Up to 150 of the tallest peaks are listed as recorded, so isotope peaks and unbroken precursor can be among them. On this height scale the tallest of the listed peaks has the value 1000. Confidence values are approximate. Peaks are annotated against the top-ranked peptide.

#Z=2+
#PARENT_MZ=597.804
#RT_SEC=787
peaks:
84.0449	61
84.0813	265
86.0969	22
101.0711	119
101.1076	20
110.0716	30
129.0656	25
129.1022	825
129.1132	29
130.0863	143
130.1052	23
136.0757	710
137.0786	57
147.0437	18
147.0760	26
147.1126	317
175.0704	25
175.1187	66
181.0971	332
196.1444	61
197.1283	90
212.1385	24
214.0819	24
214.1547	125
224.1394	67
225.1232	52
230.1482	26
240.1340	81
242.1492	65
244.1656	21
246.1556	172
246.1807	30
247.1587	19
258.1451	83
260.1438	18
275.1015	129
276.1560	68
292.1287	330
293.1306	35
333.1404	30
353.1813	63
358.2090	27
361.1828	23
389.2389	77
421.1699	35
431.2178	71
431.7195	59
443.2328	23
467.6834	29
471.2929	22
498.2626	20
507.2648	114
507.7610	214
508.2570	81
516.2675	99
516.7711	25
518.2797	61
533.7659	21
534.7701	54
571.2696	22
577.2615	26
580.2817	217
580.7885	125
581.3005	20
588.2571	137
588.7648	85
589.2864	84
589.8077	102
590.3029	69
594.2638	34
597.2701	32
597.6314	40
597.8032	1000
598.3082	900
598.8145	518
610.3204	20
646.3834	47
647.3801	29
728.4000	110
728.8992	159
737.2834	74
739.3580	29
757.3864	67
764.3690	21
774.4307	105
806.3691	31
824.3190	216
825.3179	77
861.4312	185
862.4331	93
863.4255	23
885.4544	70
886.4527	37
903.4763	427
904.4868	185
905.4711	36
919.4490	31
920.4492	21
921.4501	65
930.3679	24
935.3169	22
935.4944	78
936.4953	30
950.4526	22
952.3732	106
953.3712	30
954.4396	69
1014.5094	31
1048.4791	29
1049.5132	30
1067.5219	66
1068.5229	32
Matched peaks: Imm-E-H2O = 84.0449; Imm-K-NH3 = 84.0813; Imm-L/I = 86.0969; Imm-Q = 101.0711; Imm-K = 101.1076; y1-H2O = 129.1022; y1-NH3 = 130.0863; y1-H2O isotope = 130.1052; Imm-Y = 136.0757; Imm-Y isotope = 137.0786; y1 = 147.1126; y2-H2O = 258.1451; b2-NH3 = 275.1015; y2 = 276.1560; b2 = 292.1287; b2 isotope = 293.1306; y3 = 389.2389; b3 = 421.1699; y7-H2O++ = 443.2328; y8-H2O++ = 507.2648; y8-NH3++ = 507.7610; y8++ = 516.2675; y8++ isotope = 516.7711; y4 = 518.2797; p-NH3++ = 589.2864; p++ = 597.8032; p++ isotope = 598.3082; p++ 2nd isotope = 598.8145; y5 = 646.3834; y6 = 774.4307; b6 = 806.3691; y7-H2O = 885.4544; y7-H2O isotope = 886.4527; y7 = 903.4763; y7 isotope = 904.4868; b7 = 919.4490; b7 isotope = 920.4492; y8-NH3 = 1014.5094; b8 = 1048.4791
Likeliest peptide: YQEQKELEK
Est. probability: 99%
Close rivals: nothing close
Calculated monoisotopic mass: 1193.5928 Da
Intensity explained: 62%
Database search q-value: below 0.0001
Species: Nasonia vitripennis
Observed mass: 1193.593 Da
Order taken from the database: none

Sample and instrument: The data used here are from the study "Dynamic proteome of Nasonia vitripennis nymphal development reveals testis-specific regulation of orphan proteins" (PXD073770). The sample was prepared from Nasonia vitripennis. The proteins had been digested by trypsin. Spectra from Q Exactive HF.